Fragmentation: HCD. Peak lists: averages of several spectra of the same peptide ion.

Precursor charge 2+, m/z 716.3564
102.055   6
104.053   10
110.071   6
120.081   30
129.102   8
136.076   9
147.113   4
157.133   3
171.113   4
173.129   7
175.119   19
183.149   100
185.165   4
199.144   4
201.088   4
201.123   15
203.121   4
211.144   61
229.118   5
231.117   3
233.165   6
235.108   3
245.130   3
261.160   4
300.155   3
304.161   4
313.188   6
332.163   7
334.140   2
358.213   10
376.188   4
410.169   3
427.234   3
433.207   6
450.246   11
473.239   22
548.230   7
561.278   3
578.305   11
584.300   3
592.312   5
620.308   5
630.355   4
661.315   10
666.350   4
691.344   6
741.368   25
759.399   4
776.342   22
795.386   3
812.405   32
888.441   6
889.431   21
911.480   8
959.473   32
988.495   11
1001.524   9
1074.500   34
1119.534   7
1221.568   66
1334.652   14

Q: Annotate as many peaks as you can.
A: [(120.081, "immonium F"), (136.076, "immonium Y"), (175.119, "y1"), (183.149, "a2"), (211.144, "b2"), (233.165, "internal-LF-CO"), (235.108, "internal-AY"), (261.160, "internal-LF"), (334.140, "internal-DFA"), (358.213, "b3"), (376.188, "internal-LFD"), (410.169, "internal-FDF"), (450.246, "y4"), (473.239, "b4"), (561.278, "y5-NH3"), (578.305, "y5"), (592.312, "a5"), (620.308, "b5"), (691.344, "b6"), (741.368, "y6"), (795.386, "y7-NH3"), (812.405, "y7"), (959.473, "y8"), (1074.500, "y9"), (1221.568, "y10"), (1334.652, "y11")]

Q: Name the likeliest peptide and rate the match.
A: PLFDFAYQGFAR (prob. 0.99)

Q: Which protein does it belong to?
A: Aspartate aminotransferase (aspC, P00509), residues 208 to 219.

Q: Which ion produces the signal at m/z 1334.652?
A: m/z: 1334.652 | Ion: y11 | Description: the last 11 residues (LFDFAYQGFAR), charge 1+

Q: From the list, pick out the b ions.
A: b2, b3, b4, b5 and b6.

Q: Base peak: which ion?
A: The ion observed at m/z 183.149 is a2. It represents the first 2 residues (PL), charge 1+, minus CO.